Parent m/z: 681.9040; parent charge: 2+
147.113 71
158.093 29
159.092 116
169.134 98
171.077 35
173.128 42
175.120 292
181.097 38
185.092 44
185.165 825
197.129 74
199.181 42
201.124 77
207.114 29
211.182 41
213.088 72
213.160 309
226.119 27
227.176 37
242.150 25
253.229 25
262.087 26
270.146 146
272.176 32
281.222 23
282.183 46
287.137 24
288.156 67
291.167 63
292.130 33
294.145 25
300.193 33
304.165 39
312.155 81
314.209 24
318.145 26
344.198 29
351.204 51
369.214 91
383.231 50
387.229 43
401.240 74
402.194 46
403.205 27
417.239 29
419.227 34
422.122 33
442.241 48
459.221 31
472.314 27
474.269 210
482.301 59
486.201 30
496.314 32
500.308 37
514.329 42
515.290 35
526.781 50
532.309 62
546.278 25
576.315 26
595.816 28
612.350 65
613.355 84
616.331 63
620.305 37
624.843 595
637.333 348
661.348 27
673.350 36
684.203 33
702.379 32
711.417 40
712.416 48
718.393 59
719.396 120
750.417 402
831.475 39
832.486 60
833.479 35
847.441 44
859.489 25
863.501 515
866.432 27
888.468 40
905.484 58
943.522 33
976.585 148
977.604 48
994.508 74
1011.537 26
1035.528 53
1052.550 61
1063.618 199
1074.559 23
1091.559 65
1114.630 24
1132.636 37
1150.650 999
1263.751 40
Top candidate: VISSLLLYGIER
Conf.: firm
Runners-up: none
Theoretical neutral mass: 1361.7919 Da
Error: +1.2 ppm
Share of listed intensity explained: 59%
Assignments:
158.093 y1-NH3
173.128 int IS-CO
175.120 y1
185.165 a2
199.181 int LL-CO
201.124 int IS
213.160 b2
227.176 int LL
270.146 int ISS-H2O
282.183 b3-H2O
287.137 y2-NH3
288.156 int ISS
300.193 b3
304.165 y2
314.209 int SLL
369.214 b4-H2O
387.229 b4
401.240 int ISSL
472.314 a5
474.269 y4
482.301 b5-H2O
500.308 b5
532.309 y9++
620.305 y5-NH3
637.333 y5
750.417 y6
863.501 y7
976.585 y8
1063.618 y9
1132.636 y10-H2O
1150.650 y10

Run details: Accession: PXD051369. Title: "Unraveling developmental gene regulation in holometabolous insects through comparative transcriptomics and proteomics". The sample was taken from Bombyx mori. Conditions of this sample: material: whole animal; time: pupa, day 3 post-pupation; stage: pupa. Protease for the digest: trypsin. Mass spectrometer: Orbitrap Exploris 480. Fragmentation method: HCD.